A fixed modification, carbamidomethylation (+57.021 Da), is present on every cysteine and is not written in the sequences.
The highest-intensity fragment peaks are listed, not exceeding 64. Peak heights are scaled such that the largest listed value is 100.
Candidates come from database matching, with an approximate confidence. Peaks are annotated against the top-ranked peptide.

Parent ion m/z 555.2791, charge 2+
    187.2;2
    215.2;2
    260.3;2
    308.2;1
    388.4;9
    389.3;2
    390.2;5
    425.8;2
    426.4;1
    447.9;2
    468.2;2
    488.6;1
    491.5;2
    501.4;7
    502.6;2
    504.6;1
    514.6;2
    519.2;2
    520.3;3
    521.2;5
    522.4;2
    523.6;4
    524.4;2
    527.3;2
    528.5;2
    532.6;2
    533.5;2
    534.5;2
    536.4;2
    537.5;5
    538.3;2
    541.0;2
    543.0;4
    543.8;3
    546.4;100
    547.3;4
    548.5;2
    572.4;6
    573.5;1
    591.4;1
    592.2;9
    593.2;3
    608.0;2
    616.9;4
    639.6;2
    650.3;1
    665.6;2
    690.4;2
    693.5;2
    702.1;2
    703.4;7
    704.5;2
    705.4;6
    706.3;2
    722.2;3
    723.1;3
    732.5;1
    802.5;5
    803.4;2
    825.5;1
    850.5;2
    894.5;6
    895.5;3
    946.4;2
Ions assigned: y3 388.4; y4 501.4; y5 572.4; y6 703.4; b6 722.2; b3-NH3 390.2; b4-H2O 520.3; b4-NH3 521.2; b5-NH3 592.2; b6-NH3 705.4; precursor-H2O^2 546.4; y3 13C 389.3; y4 13C 502.6; y5 13C 573.5; b5-NH3 13C 593.2; y6 13C 704.5; b6-NH3 13C 706.3
Peptide: QMM[Oxidation]MAIQIK
Assignment confidence: 75%
Close rivals: QM[Oxidation]MMAIQIK (20%)

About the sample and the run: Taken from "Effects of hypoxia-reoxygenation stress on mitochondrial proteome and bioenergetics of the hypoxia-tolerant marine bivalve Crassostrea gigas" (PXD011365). The biological source of the sample is Magallana gigas. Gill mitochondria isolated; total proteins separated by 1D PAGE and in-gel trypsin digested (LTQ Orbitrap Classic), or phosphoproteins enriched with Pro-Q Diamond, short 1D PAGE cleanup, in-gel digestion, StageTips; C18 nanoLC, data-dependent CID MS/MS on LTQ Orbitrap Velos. Recorded for this sample: material: gill mitochondria; extract: phosphoprotein-enriched mitochondrial proteins. Protease: trypsin. Fragment m/z values are accurate only to about 0.5.